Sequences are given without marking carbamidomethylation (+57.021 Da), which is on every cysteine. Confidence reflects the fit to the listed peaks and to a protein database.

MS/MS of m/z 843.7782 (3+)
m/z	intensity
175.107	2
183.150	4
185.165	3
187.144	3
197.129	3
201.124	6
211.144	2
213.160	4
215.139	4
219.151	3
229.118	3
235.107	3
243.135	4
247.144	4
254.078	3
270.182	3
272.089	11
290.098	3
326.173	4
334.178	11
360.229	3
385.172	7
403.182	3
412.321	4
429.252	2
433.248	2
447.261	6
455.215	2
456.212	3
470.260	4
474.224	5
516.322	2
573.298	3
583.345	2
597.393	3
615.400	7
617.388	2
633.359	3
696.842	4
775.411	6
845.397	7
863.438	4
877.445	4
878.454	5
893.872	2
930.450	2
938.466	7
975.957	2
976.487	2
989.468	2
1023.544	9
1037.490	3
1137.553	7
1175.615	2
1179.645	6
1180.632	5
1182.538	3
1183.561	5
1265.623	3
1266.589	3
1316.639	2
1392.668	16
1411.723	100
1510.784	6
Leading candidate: DSSIAVSFVIVPMTLESQHIEVK
Match probability: 0.90
Other possibilities: none found
Mass error: -2.7 ppm; Share of listed intensity explained: 45%; Bond coverage: 6 of 22; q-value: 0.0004; Protein match: Complement C3a, tandem duplicate 3 (c3a.3, F1QX13); Residues: 887-909; Taxon: Danio rerio; Measured neutral mass: 2528.313 Da; Stretches of unproven order: D1-S3, S7-I10, P12-K23
Annotated peaks:
y12	1411.72
internal VSF	334.18
b3-H2O	272.09
b4-H2O	385.17
internal SFVI	447.26
y13	1510.78
b5	474.22
internal FVI	360.23
b4	403.18
b5-H2O	456.21
b3	290.10
b6	573.30
internal VSFV	433.25

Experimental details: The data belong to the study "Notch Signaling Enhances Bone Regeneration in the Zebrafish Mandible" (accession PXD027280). Organism of origin: Danio rerio. The sample: material: regenerating mandible tissue. Cleaved with trypsin. Mass spectrometer: Q Exactive HF. These are deconvoluted peaks, so an ion of higher charge, the precursor included, can appear at its 1+ m/z.